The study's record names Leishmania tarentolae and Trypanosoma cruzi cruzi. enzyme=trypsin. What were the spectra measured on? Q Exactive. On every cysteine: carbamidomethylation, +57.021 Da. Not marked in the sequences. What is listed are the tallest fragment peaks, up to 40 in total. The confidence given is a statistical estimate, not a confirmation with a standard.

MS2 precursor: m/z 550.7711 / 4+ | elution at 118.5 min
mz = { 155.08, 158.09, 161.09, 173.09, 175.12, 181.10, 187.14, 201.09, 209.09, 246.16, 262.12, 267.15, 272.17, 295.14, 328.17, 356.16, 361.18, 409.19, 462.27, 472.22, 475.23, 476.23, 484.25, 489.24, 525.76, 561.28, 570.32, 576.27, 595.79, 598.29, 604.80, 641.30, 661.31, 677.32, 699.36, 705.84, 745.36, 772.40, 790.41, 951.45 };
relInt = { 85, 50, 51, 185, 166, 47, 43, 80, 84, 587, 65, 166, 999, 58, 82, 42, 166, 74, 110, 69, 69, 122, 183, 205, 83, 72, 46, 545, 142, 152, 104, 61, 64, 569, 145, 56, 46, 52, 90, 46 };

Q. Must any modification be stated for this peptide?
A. No, none to report.

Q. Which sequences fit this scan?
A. RNWLEHDVASMALTSQDAR (firm)

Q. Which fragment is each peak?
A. y1-NH3 at 158.09; y1 at 175.12; y3++ at 181.10; y2 at 246.16; y3 at 361.18; y4-NH3 at 472.22; b7++ at 476.23; y4 at 489.24; b8++ at 525.76; b9++ at 561.28; b4 at 570.32; y5 at 576.27; b10-H2O++ at 595.79; b10++ at 604.80; b11-H2O++ at 661.31; y6 at 677.32; b5 at 699.36; b12++ at 705.84; y7-H2O at 772.40; y7 at 790.41; b7 at 951.45